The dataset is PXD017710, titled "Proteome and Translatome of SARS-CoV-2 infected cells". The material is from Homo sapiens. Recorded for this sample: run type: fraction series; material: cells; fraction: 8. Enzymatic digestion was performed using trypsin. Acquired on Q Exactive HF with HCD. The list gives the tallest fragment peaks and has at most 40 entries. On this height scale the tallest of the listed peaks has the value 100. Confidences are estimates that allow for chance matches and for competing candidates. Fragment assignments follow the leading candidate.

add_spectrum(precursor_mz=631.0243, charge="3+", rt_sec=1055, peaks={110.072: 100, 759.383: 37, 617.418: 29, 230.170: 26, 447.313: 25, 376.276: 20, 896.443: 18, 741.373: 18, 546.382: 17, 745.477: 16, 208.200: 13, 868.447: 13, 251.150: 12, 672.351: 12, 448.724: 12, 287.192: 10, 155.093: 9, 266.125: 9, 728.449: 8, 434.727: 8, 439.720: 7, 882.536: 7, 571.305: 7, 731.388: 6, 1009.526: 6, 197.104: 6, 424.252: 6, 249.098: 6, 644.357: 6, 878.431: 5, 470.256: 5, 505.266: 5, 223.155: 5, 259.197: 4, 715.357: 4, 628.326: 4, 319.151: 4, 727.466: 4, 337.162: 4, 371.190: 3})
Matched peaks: 376.276: y1; 447.313: y2; 546.382: y3; 617.418: y4; 745.477: y5; 882.536: y6; 287.192: b1; 470.256: b3; 571.305: b4; 672.351: b5; 759.383: b6; 896.443: b7; 448.724: b7²⁺; 1009.526: b8; 505.266: b8²⁺; 728.449: y5-NH3; 741.373: b6-H2O; 878.431: b7-H2O; 439.720: b7-H2O²⁺; 259.197: a1; 644.357: a5; 731.388: a6; 868.447: a7; 223.155: internal-HL-CO; 251.150: internal-HL; 266.125: internal-HQ; 337.162: internal-HQA; 110.072: immonium H; 230.170: intact tag
Peptide: [+229.1629]-GS[-18.0106]NTTSHLHQAVAK[+229.1629], 0.75 / [+229.1629]-GSNT[-18.0106]TSHLHQAVAK[+229.1629], 0.05
Measured neutral mass: 1890.051 Da